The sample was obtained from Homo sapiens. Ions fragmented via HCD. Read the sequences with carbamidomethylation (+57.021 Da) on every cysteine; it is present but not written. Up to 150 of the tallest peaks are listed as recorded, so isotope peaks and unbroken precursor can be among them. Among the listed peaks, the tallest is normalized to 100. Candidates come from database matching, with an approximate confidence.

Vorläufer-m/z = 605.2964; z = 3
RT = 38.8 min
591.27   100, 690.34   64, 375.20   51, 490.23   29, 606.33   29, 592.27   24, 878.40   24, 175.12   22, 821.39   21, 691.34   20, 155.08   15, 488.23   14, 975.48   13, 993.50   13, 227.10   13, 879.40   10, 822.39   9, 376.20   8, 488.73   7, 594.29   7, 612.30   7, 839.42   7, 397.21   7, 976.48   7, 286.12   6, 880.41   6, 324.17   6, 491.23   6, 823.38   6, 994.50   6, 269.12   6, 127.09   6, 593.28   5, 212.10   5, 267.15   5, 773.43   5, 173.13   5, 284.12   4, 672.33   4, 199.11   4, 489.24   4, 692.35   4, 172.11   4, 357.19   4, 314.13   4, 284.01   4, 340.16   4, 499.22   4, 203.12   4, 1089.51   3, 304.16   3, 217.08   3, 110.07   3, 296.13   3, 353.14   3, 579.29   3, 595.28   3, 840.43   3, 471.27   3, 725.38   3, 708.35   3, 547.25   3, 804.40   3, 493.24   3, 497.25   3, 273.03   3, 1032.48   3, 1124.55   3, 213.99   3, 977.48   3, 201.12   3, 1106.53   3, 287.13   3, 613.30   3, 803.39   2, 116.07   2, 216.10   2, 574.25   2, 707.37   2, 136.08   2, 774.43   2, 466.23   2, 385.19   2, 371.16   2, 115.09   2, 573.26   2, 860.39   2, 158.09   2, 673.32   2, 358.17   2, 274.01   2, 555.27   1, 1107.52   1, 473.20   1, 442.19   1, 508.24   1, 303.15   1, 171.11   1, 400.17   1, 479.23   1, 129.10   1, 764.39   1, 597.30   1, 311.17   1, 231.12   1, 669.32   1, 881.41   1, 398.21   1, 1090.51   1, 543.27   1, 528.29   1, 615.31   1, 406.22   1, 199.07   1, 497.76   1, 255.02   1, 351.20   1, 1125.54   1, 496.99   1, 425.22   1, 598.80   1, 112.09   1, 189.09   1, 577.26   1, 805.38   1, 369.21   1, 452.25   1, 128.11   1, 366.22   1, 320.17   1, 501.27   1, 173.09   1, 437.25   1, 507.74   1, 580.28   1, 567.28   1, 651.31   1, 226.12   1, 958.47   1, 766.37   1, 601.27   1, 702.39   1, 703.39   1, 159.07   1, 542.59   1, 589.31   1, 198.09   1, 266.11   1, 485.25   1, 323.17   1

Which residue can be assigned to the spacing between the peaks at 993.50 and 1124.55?
For a gap of 131.05, the match is methionine (M), with residue mass 131.04.

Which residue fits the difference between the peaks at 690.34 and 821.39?
A residue mass of 131.04, that of methionine (M), matches the observed gap of 131.05.

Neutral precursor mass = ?
Subtract 1.00728 from the m/z and multiply the result by 3: 1812.867 Da.

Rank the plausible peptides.
LGPESQLGGPGMVTDAER, probability 0.99

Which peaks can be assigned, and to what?
591.27 y5, 690.34 y6, 375.20 y3, 490.23 y4, 592.27 y5 M+1, 878.40 y8, 175.12 y1, 821.39 y7, 691.34 y6 M+1, 155.08 internal GP, 488.23 y9++, 975.48 b11-H2O, 993.50 b11, 227.10 internal PE, 879.40 y8 M+1, 822.39 y7 M+1, 376.20 y3 M+1, 488.73 y9++ M+1, 594.29 b6-H2O, 612.30 b6, 839.42 b9, 397.21 b4, 976.48 b11-H2O M+1, 286.12 internal PGM, 880.41 y8 M+2, 491.23 y4 M+1, 994.50 b11 M+1, 269.12 internal GGPG, 127.09 internal GP-CO, 593.28 y5 M+2, 212.10 internal GGP, 173.13 internal VT-CO, 284.12 internal GPE, 672.33 y6-H2O, 199.11 internal PE-CO, 489.24 y9++ M+2, 692.35 y6 M+2, 314.13 internal PES, 203.12 internal MV-CO, 1089.51 y11, 304.16 y2, 217.08 internal ES, 296.13 internal PES-H2O, 840.43 b9 M+1, 725.38 b7, 1032.48 y10, 1124.55 b12, 977.48 b11-H2O M+2, 201.12 internal VT, 1106.53 b12-H2O, 287.13 y2-NH3, 613.30 b6 M+1, 216.10 internal SQ, 574.25 y5-NH3, 707.37 b7-H2O, 466.23 b5-H2O, 385.19 internal PGMV, 371.16 internal GPES, 573.26 y5-H2O, 860.39 y8-H2O, 158.09 y1-NH3, 673.32 y6-NH3, 358.17 y3-NH3, 555.27 internal PESQL, 1107.52 b12-H2O M+1, 473.20 y4-NH3, 442.19 internal PESQ, 171.11 b2, 479.23 y9-H2O++, 764.39 b8-H2O, 231.12 internal MV, 398.21 b4 M+1, 1090.51 y11 M+1, 199.07 internal ES-H2O, 112.09 R-NH3 immonium, 189.09 internal ES-CO, 369.21 a4, 507.74 y10-H2O++, 601.27 internal PGMVTD, 198.09 internal SQ-H2O, 266.11 internal GPE-H2O

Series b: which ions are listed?
b2, b4, b6, b7, b9, b11 and b12.

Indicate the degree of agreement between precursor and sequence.
Calc. m/z 605.2965, error -0.1 ppm.

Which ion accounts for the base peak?
m/z 591.27 is assigned as y5, that is, the last 5 residues (TDAER), charge 1+.